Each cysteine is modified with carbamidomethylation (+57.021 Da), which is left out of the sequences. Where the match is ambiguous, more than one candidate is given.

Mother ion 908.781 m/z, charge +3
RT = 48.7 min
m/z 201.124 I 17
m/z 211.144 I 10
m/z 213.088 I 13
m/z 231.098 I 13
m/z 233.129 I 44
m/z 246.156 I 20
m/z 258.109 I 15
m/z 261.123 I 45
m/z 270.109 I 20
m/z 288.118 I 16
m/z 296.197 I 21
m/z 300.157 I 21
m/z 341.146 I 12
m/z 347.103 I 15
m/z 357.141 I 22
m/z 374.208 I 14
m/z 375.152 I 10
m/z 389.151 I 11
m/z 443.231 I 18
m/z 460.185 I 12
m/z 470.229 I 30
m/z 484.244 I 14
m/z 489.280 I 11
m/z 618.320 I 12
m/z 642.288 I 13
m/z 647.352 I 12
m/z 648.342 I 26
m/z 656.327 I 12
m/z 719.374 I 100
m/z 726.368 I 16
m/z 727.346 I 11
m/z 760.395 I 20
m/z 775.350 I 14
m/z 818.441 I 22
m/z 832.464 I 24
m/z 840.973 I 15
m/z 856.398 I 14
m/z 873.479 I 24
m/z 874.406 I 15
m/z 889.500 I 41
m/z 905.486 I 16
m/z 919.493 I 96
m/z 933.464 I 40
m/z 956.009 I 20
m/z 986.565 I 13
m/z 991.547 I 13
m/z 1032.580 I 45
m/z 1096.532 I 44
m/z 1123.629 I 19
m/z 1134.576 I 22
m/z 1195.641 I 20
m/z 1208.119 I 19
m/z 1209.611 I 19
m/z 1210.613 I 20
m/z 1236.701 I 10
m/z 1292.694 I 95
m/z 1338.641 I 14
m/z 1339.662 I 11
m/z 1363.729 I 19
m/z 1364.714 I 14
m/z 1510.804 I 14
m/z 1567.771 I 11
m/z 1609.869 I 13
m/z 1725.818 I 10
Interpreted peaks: 201.124 internal SI, 213.088 internal ET-H2O, 231.098 internal ET, 233.129 internal PY-CO, 258.109 internal QE, 261.123 internal PY, 270.109 b3-H2O+, 288.118 b3+, 300.157 internal EAV, 347.103 internal ACD, 357.141 b4-H2O+, 374.208 internal PYI, 375.152 b4+, 389.151 internal CDL, 460.185 internal IACD, 470.229 b5-H2O+, 648.342 y5+, 719.374 y6+, 775.350 b8+, 832.464 y7+, 856.398 b9-H2O+, 874.406 b9+, 919.493 y8+, 1032.580 y9+, 1195.641 y10+, 1210.613 y22-NH3++, 1292.694 y11+, 1363.729 y12+
Shortlist:
#1 ASESISEAVQETEAPYISIACDLIK (confidence 99%)
Formula: C117H190N28O44S | Calculated mass: 2723.3211 Da | Matched intensity: 56% | Bond coverage: 12 of 24 | Protein match: Reticulon (RTN4, A0A8D1UIZ3) | Organism: Sus scrofa | Precursor neutral mass: 2723.321 Da | Order not fixed by the main ion series: A1-E3, I5-A8, Q10-E13, C21-K25
Probably co-isolated: GTETTLALPIASDLELYDVTENSLR (3+), giving 489.280 y4+, 618.320 y5+, 818.441 y7+, 933.464 y8+, 1096.532 y9+, 1209.611 y10+

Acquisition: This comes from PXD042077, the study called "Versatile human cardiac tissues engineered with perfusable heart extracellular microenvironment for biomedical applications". In terms of species, the sample is from Sus scrofa domesticus. Experimental condition: material: decellularized heart extracellular matrix hydrogel. The digesting enzyme was trypsin. MS2 spectra: HCD, acquired on Q Exactive HF.